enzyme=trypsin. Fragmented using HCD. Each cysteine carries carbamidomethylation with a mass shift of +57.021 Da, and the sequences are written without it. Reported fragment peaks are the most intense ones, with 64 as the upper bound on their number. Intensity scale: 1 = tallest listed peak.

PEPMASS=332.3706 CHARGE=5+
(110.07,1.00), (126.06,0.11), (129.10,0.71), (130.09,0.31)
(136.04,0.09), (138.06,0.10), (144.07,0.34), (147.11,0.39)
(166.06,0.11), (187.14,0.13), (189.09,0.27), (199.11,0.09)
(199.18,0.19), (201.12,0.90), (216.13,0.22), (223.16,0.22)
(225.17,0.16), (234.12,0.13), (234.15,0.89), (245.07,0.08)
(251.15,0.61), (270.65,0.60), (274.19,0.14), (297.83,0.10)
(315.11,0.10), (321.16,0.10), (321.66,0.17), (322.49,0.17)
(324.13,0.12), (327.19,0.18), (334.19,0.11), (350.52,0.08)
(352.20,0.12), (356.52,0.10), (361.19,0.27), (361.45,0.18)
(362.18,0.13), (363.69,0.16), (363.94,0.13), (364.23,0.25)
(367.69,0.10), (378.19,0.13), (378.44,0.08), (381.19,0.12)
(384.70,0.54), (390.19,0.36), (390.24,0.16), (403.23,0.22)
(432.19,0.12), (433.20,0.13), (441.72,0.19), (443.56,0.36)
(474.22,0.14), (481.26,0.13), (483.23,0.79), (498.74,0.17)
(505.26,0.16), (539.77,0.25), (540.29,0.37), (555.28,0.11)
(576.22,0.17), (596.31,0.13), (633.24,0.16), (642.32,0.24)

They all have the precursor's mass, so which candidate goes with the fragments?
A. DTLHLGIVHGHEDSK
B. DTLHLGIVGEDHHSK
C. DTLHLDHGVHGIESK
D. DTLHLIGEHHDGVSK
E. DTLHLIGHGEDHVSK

Option D. The counts of b and y ions that match are 6 for A, 6 for B, 6 for C, 13 for D and 8 for E.

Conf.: secure
Marked peaks: 147.11 (y1) | 234.15 (y2) | 390.24 (y4) | 505.26 (y5) | 642.32 (y6) | 321.66 (y6^2) | 390.19 (y7^2) | 483.23 (y9^2) | 322.49 (y9^3) | 539.77 (y10^2) | 596.31 (y11^2) | 443.56 (y12^3) | 481.26 (y13^3) | 129.10 (y1-H2O) | 130.09 (y1-NH3) | 216.13 (y2-H2O) | 381.19 (y7-H2O^2) | 474.22 (y9-H2O^2) | 189.09 (a2) | 223.16 (internal LH-CO) | 251.15 (internal LH) | 324.13 (internal GEH) | 334.19 (internal TLH-H2O) | 352.20 (internal TLH) | 364.23 (internal LHL) | 110.07 (imm. H)